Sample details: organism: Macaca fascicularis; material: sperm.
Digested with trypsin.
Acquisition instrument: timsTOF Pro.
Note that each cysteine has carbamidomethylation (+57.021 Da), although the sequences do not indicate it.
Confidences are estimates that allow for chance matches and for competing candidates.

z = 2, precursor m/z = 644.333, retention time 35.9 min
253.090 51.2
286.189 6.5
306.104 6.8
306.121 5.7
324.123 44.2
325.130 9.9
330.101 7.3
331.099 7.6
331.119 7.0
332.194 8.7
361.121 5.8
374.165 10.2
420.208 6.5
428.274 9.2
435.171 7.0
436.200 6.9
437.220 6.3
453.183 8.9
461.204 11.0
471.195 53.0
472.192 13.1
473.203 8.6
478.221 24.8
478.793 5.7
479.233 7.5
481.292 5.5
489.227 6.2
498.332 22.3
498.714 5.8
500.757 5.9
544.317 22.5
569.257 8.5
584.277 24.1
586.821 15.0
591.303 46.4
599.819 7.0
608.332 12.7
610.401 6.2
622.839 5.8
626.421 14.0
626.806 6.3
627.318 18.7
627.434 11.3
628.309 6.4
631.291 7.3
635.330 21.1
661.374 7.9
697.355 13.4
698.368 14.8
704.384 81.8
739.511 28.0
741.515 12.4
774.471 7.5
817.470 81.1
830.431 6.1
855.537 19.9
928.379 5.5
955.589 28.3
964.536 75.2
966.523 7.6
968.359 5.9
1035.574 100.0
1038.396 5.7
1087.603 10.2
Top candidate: DHAFLLLSSER (almost certain)
PTMs: none | Elemental formula: C57H90N16O18 | Theoretical neutral mass: 1286.6619 Da | Backbone bonds with an ion: 7 of 10 | Observed mass: 1286.651 Da | Peptide ends: one end was not made by the enzyme
Peak assignments: 1035.574: y9 | 704.384: y6 | 817.470: y7 | 964.536: y8 | 471.195: b4 | 253.090: b2 | 591.303: y5 | 324.123: b3 | 478.221: y4 | 584.277: b5 | 635.330: precursor-H2O++ | 586.821: y10++ | 697.355: b6 | 374.165: y3-NH3 | 453.183: b4-H2O | 332.194: int. AFL | 306.121: b3-H2O